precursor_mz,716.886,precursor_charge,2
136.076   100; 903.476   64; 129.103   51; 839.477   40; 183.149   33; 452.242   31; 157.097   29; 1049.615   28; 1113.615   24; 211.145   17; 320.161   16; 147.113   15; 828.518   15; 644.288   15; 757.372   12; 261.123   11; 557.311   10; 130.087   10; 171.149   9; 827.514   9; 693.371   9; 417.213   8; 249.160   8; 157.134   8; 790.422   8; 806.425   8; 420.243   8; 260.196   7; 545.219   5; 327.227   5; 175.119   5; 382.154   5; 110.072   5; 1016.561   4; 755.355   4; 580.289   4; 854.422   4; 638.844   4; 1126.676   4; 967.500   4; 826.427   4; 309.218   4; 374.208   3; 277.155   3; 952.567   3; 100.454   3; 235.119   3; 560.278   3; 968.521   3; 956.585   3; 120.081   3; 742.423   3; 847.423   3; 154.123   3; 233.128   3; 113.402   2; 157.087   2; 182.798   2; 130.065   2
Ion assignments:
| m/z | ion |
|---|---|
| 147.113 | y1 |
| 260.196 | y2 |
| 806.425 | y6 |
| 903.476 | y7 |
| 452.242 | y7^2 |
| 1016.561 | y8 |
| 1113.615 | y9 |
| 557.311 | y9^2 |
| 638.844 | y10^2 |
| 157.097 | b1 |
| 320.161 | b2 |
| 417.213 | b3 |
| 130.087 | y1-NH3 |
| 742.423 | y6-CH4SO |
| 839.477 | y7-CH4SO |
| 420.243 | y7-CH4SO^2 |
| 952.567 | y8-CH4SO |
| 1049.615 | y9-CH4SO |
| 129.103 | a1 |
| 183.149 | internal PL-CO |
| 211.145 | internal PL |
| 233.128 | internal YP-CO |
| 235.119 | internal PH |
| 261.123 | internal YP |
| 374.208 | internal YPL |
| 382.154 | internal PHM(+15.99) |
| 545.219 | internal PHM(+15.99)Y |
| 644.288 | internal PHM(+15.99)YV |
| 755.355 | internal PLPHM(+15.99)Y |
| 757.372 | internal PHM(+15.99)YVI |
| 110.072 | immonium H |
| 136.076 | immonium Y |
Sequences that fit:
1) (+43.01)-IYPLPHM(+15.99)YVIK (confidence 0.90)
Theoretical neutral mass: 1431.7584 Da | Matched intensity: 81% | Species: Mus musculus

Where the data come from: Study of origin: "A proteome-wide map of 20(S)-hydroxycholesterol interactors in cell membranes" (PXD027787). Source organism: Mus musculus. A biotinylated, photoreactive chemoproteomics probe mimicking the osteogenic oxysterol 20(S)-hydroxycholesterol was used to map its protein interactors in membranes of living mouse fibroblasts. Probe pulldowns with competition by 20(S)-hydroxycholesterol and related sterols were quantified by TMT multiplexing or label-free analysis. Conditions of this sample: strain: NIH3T3; material: cell lysate; extract: biotinylated 20(S)-hydroxycholesterol probe pulldown. Enzyme used for proteolysis: trypsin. Fragmentation: HCD.